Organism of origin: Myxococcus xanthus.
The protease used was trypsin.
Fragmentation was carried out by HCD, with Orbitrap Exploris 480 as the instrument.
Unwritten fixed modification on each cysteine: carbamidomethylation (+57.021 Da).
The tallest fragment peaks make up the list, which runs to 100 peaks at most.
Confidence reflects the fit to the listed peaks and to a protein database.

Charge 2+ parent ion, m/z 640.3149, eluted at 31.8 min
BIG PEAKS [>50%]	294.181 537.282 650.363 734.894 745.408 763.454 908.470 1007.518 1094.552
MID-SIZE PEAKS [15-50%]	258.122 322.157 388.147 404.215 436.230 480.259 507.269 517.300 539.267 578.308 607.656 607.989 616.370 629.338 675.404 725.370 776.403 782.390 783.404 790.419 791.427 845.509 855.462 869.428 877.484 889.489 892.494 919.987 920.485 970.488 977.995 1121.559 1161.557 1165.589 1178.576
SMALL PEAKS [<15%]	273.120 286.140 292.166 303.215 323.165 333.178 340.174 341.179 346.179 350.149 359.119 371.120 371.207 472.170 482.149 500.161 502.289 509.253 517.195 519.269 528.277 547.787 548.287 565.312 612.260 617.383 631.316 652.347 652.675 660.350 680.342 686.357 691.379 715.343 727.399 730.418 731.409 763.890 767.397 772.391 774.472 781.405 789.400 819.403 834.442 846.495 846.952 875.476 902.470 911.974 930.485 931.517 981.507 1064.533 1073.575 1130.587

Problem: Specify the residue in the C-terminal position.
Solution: It is lysine (K).

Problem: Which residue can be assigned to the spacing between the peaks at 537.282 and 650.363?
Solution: The gap comes to 113.081. The residue that fits is leucine or isoleucine (L/I), residue mass 113.084.

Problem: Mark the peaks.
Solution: 294.181 y2; 480.259 y3; 537.282 y4; 650.363 y5; 763.454 y6; 892.494 y7; 1007.518 y8; 1121.559 y9; 1178.576 y10; 273.120 b3; 388.147 b4; 517.195 b5; 519.269 y4-H2O; 875.476 y7-NH3; 1161.557 y10-NH3; 371.120 b4-NH3; 500.161 b5-NH3; 612.260 b6-H2O; 631.316 prec-H2O++; 359.119 internal NDE

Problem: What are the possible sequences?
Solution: TGNDELLGWFK, 0.90
Likely interfering peptide: IAWYEVLAGEK, 2+, precursor 639.84. Ions: 333.178 y3; 371.207 b3; 404.215 y4; 517.300 y5; 616.370 y6; 745.408 y7; 908.470 y8; 1094.552 y9; 1165.589 y10